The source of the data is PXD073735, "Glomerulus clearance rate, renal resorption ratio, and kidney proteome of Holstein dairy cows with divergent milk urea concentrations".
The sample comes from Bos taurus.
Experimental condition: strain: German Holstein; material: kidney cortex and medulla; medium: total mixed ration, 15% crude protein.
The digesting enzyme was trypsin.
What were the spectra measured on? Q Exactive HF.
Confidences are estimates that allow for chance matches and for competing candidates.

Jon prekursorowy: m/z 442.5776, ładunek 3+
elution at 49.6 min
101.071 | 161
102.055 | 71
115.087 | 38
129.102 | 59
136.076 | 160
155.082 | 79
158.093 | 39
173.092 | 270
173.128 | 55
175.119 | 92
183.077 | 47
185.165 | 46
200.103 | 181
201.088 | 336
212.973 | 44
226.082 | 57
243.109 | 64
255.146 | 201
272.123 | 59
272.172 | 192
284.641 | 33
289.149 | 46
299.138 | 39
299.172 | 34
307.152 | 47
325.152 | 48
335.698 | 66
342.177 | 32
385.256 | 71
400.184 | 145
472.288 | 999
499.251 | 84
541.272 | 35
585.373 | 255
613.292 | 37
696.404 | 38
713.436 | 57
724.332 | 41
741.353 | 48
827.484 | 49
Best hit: AEAQVNQISLPR
Estimated confidence: 0.99
PTMs: none
Molecular formula: C56H96N18O19
Monoisotopic mass: 1324.7099 Da
Precursor error: +0.8 ppm
Matched intensity: 80%
Cleavages seen: 10 of 11
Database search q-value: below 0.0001
Taxon: Bos taurus
Assigned peaks:
ion	m/z
y(1)	175.119
y(2)	272.172
y(3)	385.256
y(4)	472.288
y(5)	585.373
y(6)	713.436
b(2)	201.088
b(3)	272.123
b(4)	400.184
b(5)	499.251
b(6)	613.292
b(7)	741.353
y(1)-NH3	158.093
y(2)-NH3	255.146
y(6)-NH3	696.404
b(2)-H2O	183.077
b(7)-NH3	724.332
a(2)	173.092
internal-AQ	200.103
internal-NQ	243.109
internal-AQV	299.172
internal-QVN	342.177
Imm-Q	101.071
Imm-E	102.055